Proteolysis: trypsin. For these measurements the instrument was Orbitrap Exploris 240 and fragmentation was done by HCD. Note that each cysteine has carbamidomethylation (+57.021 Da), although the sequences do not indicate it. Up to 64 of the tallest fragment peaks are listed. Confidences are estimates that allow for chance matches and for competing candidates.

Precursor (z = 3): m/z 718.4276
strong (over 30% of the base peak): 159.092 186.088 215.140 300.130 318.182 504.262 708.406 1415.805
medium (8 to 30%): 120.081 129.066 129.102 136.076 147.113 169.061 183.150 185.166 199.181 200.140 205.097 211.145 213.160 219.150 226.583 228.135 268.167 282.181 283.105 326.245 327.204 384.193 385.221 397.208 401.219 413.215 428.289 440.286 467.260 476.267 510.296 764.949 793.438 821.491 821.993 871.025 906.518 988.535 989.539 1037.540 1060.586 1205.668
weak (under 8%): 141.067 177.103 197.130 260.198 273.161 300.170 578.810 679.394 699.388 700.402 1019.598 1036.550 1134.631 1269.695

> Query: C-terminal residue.
K, lysine.

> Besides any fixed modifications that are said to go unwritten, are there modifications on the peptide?
Modifications to report: none.

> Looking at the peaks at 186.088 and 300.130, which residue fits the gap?
Observed 114.042, residue mass 114.043, matched to asparagine (N).

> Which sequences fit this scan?
GQNLVLIPLADLINHNPAIK
Assignment confidence: very strong
Other contenders: n/a

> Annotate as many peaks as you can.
{"129.102": "y1-H2O", "147.113": "y1", "169.061": "b2-NH3", "186.088": "b2", "260.198": "y2", "282.181": "int(PLA)", "283.105": "b3-NH3", "300.130": "b3", "326.245": "int(LVL)", "327.204": "int(NLV)", "385.221": "a4", "397.208": "int(PLAD)", "413.215": "b4", "428.289": "y4", "440.286": "int(NLVL)", "510.296": "int(PLADL)", "679.394": "y6", "708.406": "y13++", "764.949": "y14++", "793.438": "y7", "821.491": "y15++", "821.993": "y15++ M+1", "871.025": "y16++", "906.518": "y8", "1019.598": "y9", "1205.668": "y11", "1415.805": "y13"}

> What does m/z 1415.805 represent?
Peak m/z 1415.805 -> y13: the last 13 residues (PLADLINHNPAIK), charge 1+.

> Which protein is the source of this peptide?
[Fructose-bisphosphate aldolase]-lysine N-methyltransferase, chloroplastic (LSMT-L, Q9XI84), residues 224 to 243 (not unique: other genes encoding it, 2).

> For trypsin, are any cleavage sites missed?
Missed sites: 0.